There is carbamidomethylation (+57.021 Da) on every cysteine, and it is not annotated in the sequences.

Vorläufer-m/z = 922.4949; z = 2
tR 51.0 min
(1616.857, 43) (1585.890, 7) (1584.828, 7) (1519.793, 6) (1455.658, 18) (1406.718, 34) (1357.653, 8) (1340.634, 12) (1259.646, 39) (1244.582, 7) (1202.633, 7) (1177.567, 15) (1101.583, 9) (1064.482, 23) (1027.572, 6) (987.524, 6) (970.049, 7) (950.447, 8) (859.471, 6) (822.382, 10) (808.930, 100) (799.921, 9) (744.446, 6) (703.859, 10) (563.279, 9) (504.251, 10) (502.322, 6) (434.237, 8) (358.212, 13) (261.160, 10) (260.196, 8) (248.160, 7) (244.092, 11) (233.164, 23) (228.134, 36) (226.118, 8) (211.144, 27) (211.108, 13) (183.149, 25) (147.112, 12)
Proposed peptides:
* VQPLFGTNQDLEELIK 0.99
Molecular formula: C83H134N20O27 | Calculated mass: 1842.9727 Da | Intensity explained: 74% | Bond coverage: 12 of 15 | Measured neutral mass: 1842.975 Da | Residues the ladder does not order: V1-Q2, L11-E12, E13-L14
Labelled peaks:
(1616.857, 43) [y14+] (1585.890, 7) [unassigned] (1584.828, 7) [unassigned] (1519.793, 6) [y13+] (1455.658, 18) [unassigned] (1406.718, 34) [y12+] (1357.653, 8) [unassigned] (1340.634, 12) [unassigned] (1259.646, 39) [y11+] (1244.582, 7) [unassigned] (1202.633, 7) [y10+] (1177.567, 15) [unassigned] (1101.583, 9) [y9+] (1064.482, 23) [unassigned] (1027.572, 6) [unassigned] (987.524, 6) [y8+] (970.049, 7) [unassigned] (950.447, 8) [unassigned] (859.471, 6) [y7+] (822.382, 10) [unassigned] (808.930, 100) [y14++] (799.921, 9) [y14-H2O++] (744.446, 6) [y6+] (703.859, 10) [y12++] (563.279, 9) [unassigned] (504.251, 10) [unassigned] (502.322, 6) [y4+] (434.237, 8) [unassigned] (358.212, 13) [int. PLF] (261.160, 10) [int. LF] (260.196, 8) [y2+] (248.160, 7) [unassigned] (244.092, 11) [int. QD] (233.164, 23) [int. LF-CO] (228.134, 36) [b2+] (226.118, 8) [int. QP] (211.144, 27) [int. PL] (211.108, 13) [b2-NH3+] (183.149, 25) [int. PL-CO] (147.112, 12) [y1+]

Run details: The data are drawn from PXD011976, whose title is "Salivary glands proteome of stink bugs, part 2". Sample origin: Nezara viridula. Experimental condition: material: salivary glands; sex and stage: mature female; extract: soluble protein extract, trypsin digest. Cleaved with trypsin. These spectra were measured on Q Exactive Plus.